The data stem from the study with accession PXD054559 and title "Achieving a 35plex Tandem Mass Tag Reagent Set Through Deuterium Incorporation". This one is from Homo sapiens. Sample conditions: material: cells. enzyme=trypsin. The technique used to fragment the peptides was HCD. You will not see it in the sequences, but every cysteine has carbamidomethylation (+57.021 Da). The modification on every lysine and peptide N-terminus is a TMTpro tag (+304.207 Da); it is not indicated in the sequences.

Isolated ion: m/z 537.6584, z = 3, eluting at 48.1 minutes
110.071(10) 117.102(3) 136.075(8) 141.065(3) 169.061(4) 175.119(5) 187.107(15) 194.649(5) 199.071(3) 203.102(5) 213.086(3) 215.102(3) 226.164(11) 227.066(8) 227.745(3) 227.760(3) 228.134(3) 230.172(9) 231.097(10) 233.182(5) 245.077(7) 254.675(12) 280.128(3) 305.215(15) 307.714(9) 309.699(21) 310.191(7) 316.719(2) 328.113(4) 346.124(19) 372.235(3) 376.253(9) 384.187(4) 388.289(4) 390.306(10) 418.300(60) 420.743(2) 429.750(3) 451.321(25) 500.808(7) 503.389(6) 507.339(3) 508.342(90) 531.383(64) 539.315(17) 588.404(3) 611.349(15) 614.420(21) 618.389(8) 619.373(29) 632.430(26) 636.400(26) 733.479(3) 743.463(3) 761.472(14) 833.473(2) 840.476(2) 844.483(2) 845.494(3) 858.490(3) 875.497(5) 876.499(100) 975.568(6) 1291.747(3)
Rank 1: LITEDVQGK
Assignment confidence: very strong
Mods: only the fixed ones | Chemical formula: C59[13C]14H125N13[15N]4O22 | Calculated monoisotopic mass: 1609.9536 Da | Share of listed intensity explained: 78% | Backbone bonds with an ion: 8 of 8 | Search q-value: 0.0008 | Protein: Small ribosomal subunit protein eS1 (RPS3A, P61247) | Observed mass: 1609.953 Da
Fragment annotation:
876.499  b(5)
508.342  y(2)
531.383  b(2)
418.300  b(1)
619.373  y(3)-NH3
632.430  b(3)
636.400  y(3)
451.321  y(1)
614.420  b(3)-H2O
346.124  internal TED
305.215  whole tag
187.107  internal DV-CO
761.472  b(4)
254.675  y(2)^2+
226.164  y(1)^2+
390.306  a(1)
231.097  internal TE
227.066  internal ED-H2O
618.389  y(3)-H2O
310.191  y(3)-NH3^2+
245.077  internal ED
975.568  b(6)
503.389  a(2)
203.102  internal TE-CO
328.113  internal TED-H2O
858.490  b(5)-H2O
213.086  internal TE-H2O
733.479  a(4)
215.102  internal DV
228.134  internal VQ
743.463  b(4)-H2O
833.473  y(5)-NH3